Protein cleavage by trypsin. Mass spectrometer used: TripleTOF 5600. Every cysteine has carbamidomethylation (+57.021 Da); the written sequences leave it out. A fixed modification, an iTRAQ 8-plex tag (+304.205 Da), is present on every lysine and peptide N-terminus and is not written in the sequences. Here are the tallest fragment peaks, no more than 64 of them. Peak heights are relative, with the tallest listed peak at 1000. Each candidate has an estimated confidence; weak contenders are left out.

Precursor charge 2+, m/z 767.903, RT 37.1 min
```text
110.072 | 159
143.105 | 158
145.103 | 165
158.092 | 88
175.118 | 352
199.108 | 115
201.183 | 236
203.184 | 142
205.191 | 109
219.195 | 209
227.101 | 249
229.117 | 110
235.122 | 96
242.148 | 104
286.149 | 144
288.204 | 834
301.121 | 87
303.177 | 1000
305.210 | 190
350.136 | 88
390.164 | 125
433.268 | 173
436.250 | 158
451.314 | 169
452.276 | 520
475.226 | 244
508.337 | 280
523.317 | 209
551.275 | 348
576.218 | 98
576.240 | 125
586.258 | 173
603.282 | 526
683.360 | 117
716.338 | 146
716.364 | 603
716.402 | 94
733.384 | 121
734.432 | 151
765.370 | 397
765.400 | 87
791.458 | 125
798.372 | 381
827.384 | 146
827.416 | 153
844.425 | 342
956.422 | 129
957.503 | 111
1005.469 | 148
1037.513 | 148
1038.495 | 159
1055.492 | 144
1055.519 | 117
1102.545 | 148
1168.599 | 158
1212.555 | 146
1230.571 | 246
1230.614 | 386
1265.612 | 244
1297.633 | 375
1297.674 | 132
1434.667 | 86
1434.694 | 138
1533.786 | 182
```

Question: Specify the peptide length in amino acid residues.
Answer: 9 residues.

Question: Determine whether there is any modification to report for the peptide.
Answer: No, nothing to report.

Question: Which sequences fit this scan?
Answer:
1. QWNVNWDIR (0.98)

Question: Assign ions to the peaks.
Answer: {"y1-NH3": 158.092, "y1": 175.118, "y4-H2O²⁺": 286.149, "y2": 288.204, "tag ion": 305.210, "b1": 433.268, "b3-NH3": 716.364, "b3": 733.384, "y8": 1102.545, "b7-NH3": 1230.571}

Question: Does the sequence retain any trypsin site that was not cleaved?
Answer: Count: 0.

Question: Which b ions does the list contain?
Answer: b1 and b3.

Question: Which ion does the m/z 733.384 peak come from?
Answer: Ion b3 is the peak at m/z 733.384: the first 3 residues (QWN), charge 1+.